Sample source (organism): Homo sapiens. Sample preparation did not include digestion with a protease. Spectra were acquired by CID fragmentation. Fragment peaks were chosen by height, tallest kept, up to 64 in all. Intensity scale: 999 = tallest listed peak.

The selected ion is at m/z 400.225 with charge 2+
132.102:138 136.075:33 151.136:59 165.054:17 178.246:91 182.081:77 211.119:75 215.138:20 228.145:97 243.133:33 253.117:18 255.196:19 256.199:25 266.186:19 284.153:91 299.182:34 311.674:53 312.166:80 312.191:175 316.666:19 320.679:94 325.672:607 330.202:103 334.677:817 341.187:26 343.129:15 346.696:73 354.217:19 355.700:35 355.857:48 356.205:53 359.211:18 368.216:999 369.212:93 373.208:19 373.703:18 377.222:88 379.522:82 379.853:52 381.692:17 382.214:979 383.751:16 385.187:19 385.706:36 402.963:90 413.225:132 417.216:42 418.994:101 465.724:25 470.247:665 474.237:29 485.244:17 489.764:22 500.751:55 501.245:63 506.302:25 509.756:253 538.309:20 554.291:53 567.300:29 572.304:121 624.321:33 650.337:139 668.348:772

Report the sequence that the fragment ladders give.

For precursor m/z 400.225 and charge 2+: neutral mass 798.435 Da.

In the y series, reading runs from the C-terminus and begins at water plus a proton (19.018):
y1 132.102: +113.084 = L/I
y3 330.202: +198.100 = a gap consistent with P + T
y ion 572.304: +242.102 = a gap consistent with N + Q
MH+ minus the last y ion: 227.14 = a gap consistent with A + R, or L/I + N, or Q + V

The b series goes from the N-terminus, and its starting value is a proton (1.007):
b2 228.145: +227.138 = a gap consistent with A + R, or L/I + N, or Q + V
b3 299.182: +71.037 = A
b4 356.205: +57.023 = G
b5 413.225: +57.020 = G
b6 470.247: +57.022 = G
b7 567.300: +97.053 = P
b8 668.348: +101.048 = T
From the last b ion to the whole peptide (MH+, less water): 113.08 = L/I

The steps fix <gap 227.138>AGGGPTL, where a mass stands for residues that they leave open. L is written for L/I.

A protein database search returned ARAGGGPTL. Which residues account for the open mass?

227.138 = AR (calculated 227.138)
The peptide's calculated mass is 798.435 Da.

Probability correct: 99%
Annotated peaks:
  132.102 y1
  330.202 y3
  572.304 y7
  228.145 b2
  299.182 b3
  356.205 b4
  413.225 b5
  470.247 b6
  567.300 b7
  284.153 b7 2+
  668.348 b8
  334.677 b8 2+
  215.138 y2-H2O
  312.191 y3-H2O
  369.212 y4-H2O
  554.291 y7-H2O
  355.700 y8-H2O 2+
  211.119 b2-NH3
  650.337 b8-H2O
  325.672 b8-H2O 2+